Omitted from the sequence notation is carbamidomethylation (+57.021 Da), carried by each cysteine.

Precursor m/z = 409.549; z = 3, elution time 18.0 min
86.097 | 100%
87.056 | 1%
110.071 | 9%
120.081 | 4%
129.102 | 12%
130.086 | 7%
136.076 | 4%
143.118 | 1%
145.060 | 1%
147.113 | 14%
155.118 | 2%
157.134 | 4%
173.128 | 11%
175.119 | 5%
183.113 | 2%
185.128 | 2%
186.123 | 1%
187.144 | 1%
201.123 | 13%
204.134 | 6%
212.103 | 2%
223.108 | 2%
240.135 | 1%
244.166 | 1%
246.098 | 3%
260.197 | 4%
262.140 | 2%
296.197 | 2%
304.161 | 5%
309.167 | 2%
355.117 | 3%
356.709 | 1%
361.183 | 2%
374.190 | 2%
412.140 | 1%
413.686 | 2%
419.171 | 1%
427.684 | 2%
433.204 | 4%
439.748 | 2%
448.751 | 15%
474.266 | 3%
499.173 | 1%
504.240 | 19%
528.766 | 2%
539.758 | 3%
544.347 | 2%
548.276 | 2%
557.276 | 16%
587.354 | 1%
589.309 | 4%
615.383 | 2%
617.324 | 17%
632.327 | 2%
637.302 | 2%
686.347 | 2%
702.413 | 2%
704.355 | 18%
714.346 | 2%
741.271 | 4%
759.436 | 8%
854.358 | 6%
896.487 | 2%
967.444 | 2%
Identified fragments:
| m/z | ion |
|---|---|
| 147.113 | y1+ +K |
| 260.197 | y2+ +L |
| 187.144 | y3++ +L |
| 244.166 | y4++ +N |
| 544.347 | y5+ +G |
| 615.383 | y6+ +A |
| 702.413 | y7+ +S |
| 759.436 | y8+ +G |
| 896.487 | y9+ +H |
| 448.751 | y9++ |
| 528.766 | y10++ +C |
| 557.276 | y11++ +G |
| 854.358 | b9+ |
| 427.684 | b9++ |
| 967.444 | b10+ +L |
| 129.102 | y1-H2O+ |
| 130.086 | y1-NH3+ |
| 439.748 | y9-H2O++ |
| 548.276 | y11-H2O++ |
| 419.171 | b9-NH3++ |
| 143.118 | a2+ |
| 145.060 | internal GS |
| 355.117 | internal GCH |
| 412.140 | internal GCHG |
| 86.097 | imm. L/I |
| 87.056 | imm. N |
| 110.071 | imm. H |
Assignment: IGCHGSAGNLLK
Match probability: 99%
Modified residues: only the fixed ones | Chemical formula: C51H87N17O16S | Share of listed intensity explained: 57% | Bond coverage: 11 of 11 | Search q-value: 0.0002 | Order not fixed by the main ion series: none

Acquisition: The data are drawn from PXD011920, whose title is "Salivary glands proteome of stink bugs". Recorded for this sample: material: salivary glands (mature females); extract: soluble protein, trypsin digest. enzyme=trypsin. Instrument | Q Exactive Plus.